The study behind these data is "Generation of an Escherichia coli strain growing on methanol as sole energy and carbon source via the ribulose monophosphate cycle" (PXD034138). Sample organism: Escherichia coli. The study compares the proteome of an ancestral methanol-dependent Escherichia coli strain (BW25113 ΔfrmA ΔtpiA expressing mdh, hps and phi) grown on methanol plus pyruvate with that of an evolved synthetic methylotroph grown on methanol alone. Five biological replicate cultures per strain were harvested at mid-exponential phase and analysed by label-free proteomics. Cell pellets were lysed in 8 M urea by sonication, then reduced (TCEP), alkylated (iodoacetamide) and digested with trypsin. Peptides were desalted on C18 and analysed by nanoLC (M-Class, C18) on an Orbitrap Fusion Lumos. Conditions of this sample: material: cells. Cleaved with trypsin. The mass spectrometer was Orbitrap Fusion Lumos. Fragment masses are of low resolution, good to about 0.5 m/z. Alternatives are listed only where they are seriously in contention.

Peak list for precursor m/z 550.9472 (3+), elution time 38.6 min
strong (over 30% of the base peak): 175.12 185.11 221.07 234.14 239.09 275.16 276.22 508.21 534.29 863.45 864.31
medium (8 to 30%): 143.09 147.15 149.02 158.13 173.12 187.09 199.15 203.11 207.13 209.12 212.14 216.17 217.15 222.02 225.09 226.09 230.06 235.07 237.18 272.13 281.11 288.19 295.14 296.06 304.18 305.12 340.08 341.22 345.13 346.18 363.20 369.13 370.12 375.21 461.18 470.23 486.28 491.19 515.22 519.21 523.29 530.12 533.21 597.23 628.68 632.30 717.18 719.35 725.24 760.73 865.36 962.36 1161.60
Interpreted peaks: 147.15 -> y1 +K | 234.14 -> y2 +S | 363.20 -> y3 +E | 491.19 -> y4 +K | 508.21 -> y9(2+) | 1161.60 -> y10 +F | 632.30 -> y11(2+) +T | 725.24 -> y13(2+) +AD | 760.73 -> y14(2+) +A | 203.11 -> b2 +MA | 216.17 -> y2-18 | 345.13 -> y3-18 | 185.11 -> b2-18 | 175.12 -> a2
Match: MAADTFGRVPNKESK
Confidence: 99%
Runners-up: none found
Modified residues: none
Elemental formula: C70H115N21O23S
Calculated mass: 1649.8195 Da
Precursor mass error: +0.1 ppm
Explained intensity: 29%
Bond coverage: 9 of 14
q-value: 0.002
From protein: Protease 3 (ptrA, Q8X6M8)
Protein's organism: Escherichia coli
Measured neutral mass: 1649.820 Da
Order not shown by the fragments: A3-D4, G7-N11